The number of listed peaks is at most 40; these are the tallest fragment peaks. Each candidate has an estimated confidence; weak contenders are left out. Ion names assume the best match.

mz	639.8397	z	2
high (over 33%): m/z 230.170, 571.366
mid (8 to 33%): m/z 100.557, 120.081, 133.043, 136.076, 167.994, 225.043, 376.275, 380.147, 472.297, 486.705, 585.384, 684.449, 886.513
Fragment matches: 472.297 = b2 +[TMT6plex]-LE; 571.366 = b3 +V; 684.449 = b4 +L; 886.513 = b6 +SD; 133.043 = imm C(cam); 230.170 = intact tag
Peptide call: [TMT6plex]-LEVLSDC[Carbamidomethyl]LT (confidence 99%)
Formula: C52[13C]4H96N11[15N]O19S; Monoisotopic mass: 1277.6740 Da; Backbone bonds with an ion: 4 of 8; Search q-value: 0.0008; Protein match: Anoctamin (ano5a, A0A8M9P700); Position in protein: 923-931; Protein's organism: Danio rerio; Observed mass: 1277.665 Da

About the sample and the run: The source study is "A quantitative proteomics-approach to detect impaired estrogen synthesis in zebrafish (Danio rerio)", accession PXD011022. The sample material stems from Danio rerio. Protein cleavage by trypsin. Measurements were performed with Q Exactive as the instrument.